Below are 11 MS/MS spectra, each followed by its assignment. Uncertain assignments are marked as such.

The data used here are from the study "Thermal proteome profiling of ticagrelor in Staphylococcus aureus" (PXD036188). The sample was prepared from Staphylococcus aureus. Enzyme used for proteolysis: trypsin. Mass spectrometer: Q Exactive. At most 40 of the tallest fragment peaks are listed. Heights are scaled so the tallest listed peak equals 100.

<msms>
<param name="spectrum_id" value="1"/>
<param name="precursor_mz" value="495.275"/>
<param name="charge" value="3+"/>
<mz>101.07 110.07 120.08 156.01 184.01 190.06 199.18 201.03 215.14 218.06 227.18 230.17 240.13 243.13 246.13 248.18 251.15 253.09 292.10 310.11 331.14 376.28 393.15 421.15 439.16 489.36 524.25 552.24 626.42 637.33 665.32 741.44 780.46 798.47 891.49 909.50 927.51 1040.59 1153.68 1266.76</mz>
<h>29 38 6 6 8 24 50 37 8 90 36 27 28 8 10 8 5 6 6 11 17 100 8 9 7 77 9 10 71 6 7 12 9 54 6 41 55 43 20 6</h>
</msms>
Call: GC(cam)LLIEGDHLK(tmt) (confidence 0.99)
Calculated mass: 1482.8067 Da
Identified fragments: y1 376.28; y2 489.36; y3 626.42; y4 741.44; y5 798.47; y6 927.51; y7 1040.59; y8 1153.68; y9 1266.76; b2 218.06; b3 331.14; y5-H2O 780.46; y6-H2O 909.50; a2 190.06; int(LL-CO) 199.18; int(IE-CO) 215.14; int(LL) 227.18; int(IE) 243.13; int(HL) 251.15; int(DH) 253.09; int(GDH) 310.11; int(EGDH) 439.16; immonium H 110.07; whole tag 230.17

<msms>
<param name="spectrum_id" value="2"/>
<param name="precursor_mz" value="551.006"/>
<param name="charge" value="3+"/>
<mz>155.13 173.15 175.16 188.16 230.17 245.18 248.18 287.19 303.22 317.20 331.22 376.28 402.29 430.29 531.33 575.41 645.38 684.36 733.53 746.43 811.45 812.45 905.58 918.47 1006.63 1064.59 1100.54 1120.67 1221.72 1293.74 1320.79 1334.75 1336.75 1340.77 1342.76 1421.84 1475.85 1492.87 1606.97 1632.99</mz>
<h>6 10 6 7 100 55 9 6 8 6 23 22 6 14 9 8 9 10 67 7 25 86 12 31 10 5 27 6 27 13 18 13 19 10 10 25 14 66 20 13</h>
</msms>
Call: (tmt)-TVTNTGDK(tmt)K(tmt) (confidence 0.99)
Calculated mass: 1649.9921 Da
Identified fragments: y1 376.28; y2 733.53; y4 905.58; y5 1006.63; y6 1120.67; y7 1221.72; y8 1320.79; b1 331.22; b2 430.29; b3 531.33; b4 645.38; b5 746.43; b7 918.47; a1 303.22; a2 402.29; whole tag 230.17

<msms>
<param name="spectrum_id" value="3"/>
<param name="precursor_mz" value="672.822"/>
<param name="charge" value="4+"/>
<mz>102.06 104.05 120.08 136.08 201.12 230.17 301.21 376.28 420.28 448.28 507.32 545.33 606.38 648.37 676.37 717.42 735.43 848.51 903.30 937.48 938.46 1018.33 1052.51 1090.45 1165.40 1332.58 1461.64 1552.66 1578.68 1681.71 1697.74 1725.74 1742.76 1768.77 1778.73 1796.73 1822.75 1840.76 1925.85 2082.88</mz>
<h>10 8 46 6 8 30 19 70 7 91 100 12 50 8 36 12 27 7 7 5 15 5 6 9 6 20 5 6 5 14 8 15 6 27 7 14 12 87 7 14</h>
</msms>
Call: (tmt)-AFPMFDNIEYTEDIEVMK(tmt) and a potassium ion in place of a proton (+37.956 Da), position not fixed by the fragments (confidence 0.90)
From protein: Probable malate:quinone oxidoreductase 2 (mqo2, P65424)
Organism: Staphylococcus aureus
Identified fragments: y1 376.28; y2 507.32; y3 606.38; y4 735.43; y5 848.51; b1 301.21; b2 448.28; b3 545.33; b4 676.37; b6 938.46; b7 1052.51; b9 1332.58; b12 1725.74; b13 1840.76; b15 2082.88; y4-H2O 717.42; b11-H2O 1578.68; b13-H2O 1822.75; a2 420.28; a4 648.37; a12 1697.74; immonium E 102.06; immonium M 104.05; immonium F 120.08; immonium Y 136.08; whole tag 230.17

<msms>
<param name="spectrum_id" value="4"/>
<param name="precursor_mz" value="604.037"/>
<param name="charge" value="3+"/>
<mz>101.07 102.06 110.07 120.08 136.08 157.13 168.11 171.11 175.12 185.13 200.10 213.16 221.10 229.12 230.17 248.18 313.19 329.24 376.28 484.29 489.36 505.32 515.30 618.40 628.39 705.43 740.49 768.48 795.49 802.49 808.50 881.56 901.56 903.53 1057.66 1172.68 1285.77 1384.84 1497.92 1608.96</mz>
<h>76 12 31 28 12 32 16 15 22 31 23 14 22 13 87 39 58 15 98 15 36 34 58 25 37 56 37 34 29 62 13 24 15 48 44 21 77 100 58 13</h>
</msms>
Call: LAQLVIDRVPSIEK(tmt) (confidence 0.99)
Calculated mass: 1809.0927 Da
Identified fragments: y1 376.28; y2 505.32; y3 618.40; y4 705.43; y5 802.49; y6 901.56; y7 1057.66; y8 1172.68; y9 1285.77; y10 1384.84; y11 1497.92; b2 185.13; b3 313.19; y12-NH3 1608.96; a2 157.13; int(AQ) 200.10; int(LV) 213.16; int(ID) 229.12; int(VIDR) 484.29; immonium Q 101.07; immonium E 102.06; whole tag 230.17

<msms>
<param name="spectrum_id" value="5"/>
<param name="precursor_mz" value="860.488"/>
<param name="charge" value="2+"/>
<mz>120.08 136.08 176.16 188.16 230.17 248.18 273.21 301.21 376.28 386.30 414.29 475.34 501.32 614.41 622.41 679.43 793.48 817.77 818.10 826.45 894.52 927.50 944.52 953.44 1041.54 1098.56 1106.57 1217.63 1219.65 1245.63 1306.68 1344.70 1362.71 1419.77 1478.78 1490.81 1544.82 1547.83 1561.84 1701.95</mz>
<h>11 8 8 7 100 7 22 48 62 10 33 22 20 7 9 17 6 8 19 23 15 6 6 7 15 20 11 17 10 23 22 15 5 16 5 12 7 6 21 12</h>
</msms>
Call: (tmt)-ALSLD(-h2o)DTNGFVK(tmt) (confidence 0.45); or (tmt)-ALSLDD(-h2o)TNGFVK(tmt) (confidence 0.45)
These differ only in where the modification sits.
Identified fragments, assuming the first: y1 376.28; y2 475.34; y3 622.41; y4 679.43; y5 793.48; y6 894.52; y8 1106.57; y9 1219.65; y10 1306.68; y11 1419.77; b1 301.21; b2 414.29; b3 501.32; b4 614.41; b6 826.45; b7 927.50; b8 1041.54; b9 1098.56; b10 1245.63; b11 1344.70; a1 273.21; a2 386.30; a10 1217.63; immonium F 120.08; whole tag 230.17

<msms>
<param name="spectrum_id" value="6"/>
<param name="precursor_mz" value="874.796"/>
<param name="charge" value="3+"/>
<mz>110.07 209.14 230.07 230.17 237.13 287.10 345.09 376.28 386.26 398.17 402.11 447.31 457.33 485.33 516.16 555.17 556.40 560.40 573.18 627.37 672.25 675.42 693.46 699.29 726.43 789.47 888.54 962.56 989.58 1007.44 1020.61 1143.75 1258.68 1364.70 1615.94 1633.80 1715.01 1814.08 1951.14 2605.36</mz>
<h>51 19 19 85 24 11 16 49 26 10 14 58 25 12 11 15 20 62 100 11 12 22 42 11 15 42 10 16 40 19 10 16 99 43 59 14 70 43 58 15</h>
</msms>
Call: (tmt)-EDGNGVHVVK(succ)PGDTVNDIAK(tmt) (confidence 0.35)
Identified fragments: y1 376.28; y2 447.31; y3 560.40; y4 675.42; y5 789.47; y6 888.54; y7 989.58; y10 1258.68; b10 1364.70; b13 1633.80; int(DGN) 287.10; immonium H 110.07; whole tag 230.17

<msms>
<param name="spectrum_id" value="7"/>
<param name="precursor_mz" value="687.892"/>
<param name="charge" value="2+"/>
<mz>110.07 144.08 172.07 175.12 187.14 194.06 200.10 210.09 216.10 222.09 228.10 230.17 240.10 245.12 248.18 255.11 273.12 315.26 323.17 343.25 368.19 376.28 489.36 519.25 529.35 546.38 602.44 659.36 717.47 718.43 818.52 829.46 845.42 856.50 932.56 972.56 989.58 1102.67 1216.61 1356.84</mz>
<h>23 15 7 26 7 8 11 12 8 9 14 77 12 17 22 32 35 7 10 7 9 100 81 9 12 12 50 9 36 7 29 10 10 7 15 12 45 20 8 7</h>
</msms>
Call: (tmt)-GGVTDADQLIR via the M+1 peak (confidence 0.30)
Identified fragments: y1 175.12; y4 529.35; b5 659.36; b7 845.42; whole tag 230.17

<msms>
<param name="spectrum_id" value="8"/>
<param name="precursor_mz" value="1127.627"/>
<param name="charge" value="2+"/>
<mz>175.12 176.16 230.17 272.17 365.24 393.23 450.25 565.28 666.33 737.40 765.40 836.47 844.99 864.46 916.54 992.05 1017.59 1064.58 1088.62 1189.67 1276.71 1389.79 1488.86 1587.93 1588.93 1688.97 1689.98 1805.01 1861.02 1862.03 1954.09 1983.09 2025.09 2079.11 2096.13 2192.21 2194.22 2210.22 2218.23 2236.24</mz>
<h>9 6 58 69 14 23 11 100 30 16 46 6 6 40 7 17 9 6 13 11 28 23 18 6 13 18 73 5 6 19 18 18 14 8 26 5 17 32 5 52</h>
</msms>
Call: (tmt)-YGDTVVLSTATASK(tmt)EPR via the M+1 peak (confidence 0.99)
Calculated mass: 2252.2418 Da
From protein: Polyribonucleotide nucleotidyltransferase (pnp, Q99UJ8)
Organism: Staphylococcus aureus
Identified fragments: y1 175.12; y2 272.17; y6 916.54; y7 1017.59; y8 1088.62; y9 1189.67; y10 1276.71; y11 1389.79; y12 1488.86; y13 1587.93; y14 1688.97; y14^2+ 844.99; y16 1861.02; b1 393.23; b2 450.25; b3 565.28; b4 666.33; b5 765.40; b6 864.46; b8 1064.58; y14-NH3^2+ 836.47; a1 365.24; a5 737.40; whole tag 230.17; y13 iso1 1588.93; y14 iso1 1689.98; y16 iso1 1862.03

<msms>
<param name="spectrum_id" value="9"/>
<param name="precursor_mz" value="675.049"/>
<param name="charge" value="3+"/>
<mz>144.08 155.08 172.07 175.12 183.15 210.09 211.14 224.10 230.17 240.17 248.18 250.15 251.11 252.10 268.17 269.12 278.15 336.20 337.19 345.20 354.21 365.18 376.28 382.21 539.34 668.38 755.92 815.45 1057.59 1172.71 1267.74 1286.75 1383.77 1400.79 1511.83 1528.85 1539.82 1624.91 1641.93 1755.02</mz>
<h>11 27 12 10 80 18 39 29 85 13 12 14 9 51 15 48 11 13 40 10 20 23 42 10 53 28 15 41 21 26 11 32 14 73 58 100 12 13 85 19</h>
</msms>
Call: NGPIIQNNK(tmt)FEYK(tmt) (confidence 0.99)
Calculated mass: 2022.1304 Da
Identified fragments: y1 376.28; y2 539.34; y3 668.38; y4 815.45; y5 1172.71; y6 1286.75; y7 1400.79; y8 1528.85; y9 1641.93; y10 1755.02; b2 172.07; b3 269.12; b4 382.21; y7-NH3 1383.77; y8-NH3 1511.83; y8-H2O^2+ 755.92; y9-NH3 1624.91; b3-H2O 251.11; b3-NH3 252.10; b4-NH3 365.18; a2 144.08; a4 354.21; int(GP) 155.08; int(PI-CO) 183.15; int(PI) 211.14; int(GPI) 268.17; whole tag 230.17

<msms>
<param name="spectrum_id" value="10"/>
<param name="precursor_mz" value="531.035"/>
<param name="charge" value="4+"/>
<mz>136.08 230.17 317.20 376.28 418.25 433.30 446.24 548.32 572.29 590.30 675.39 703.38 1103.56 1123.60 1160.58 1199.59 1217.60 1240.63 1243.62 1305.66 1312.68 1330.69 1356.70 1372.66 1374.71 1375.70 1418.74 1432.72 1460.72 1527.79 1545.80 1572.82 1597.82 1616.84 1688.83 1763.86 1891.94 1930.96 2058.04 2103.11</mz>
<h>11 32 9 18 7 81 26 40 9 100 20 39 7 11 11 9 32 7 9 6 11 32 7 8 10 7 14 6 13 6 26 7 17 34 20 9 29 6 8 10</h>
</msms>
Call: unknown

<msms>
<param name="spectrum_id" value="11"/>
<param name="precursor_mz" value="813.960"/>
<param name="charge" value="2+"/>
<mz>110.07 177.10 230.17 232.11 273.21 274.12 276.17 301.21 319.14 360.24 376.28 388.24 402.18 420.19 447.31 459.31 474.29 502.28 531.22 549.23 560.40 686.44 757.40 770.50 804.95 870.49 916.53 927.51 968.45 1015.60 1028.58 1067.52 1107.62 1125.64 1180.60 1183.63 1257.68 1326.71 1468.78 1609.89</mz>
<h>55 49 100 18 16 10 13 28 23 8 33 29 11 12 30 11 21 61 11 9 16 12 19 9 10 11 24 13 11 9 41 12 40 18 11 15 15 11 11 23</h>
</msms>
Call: (tmt)-ASNPEEE(-h2o)VIAK(tmt) (confidence 0.55); or (tmt)-ASNPE(-h2o)EEVIAK(tmt) (confidence 0.15); or (tmt)-ASNPEE(-h2o)EVIAK(tmt) (confidence 0.15)
These differ only in where the modification sits.
Identified fragments, assuming the first: y1 376.28; y2 447.31; y3 560.40; y5 770.50; y7 1028.58; y8 1125.64; y10 1326.71; b1 301.21; b2 388.24; b3 502.28; b7 968.45; b8 1067.52; b9 1180.60; y8-H2O 1107.62; a1 273.21; a2 360.24; a3 474.29; prec-H2O^2+ 804.95; whole tag 230.17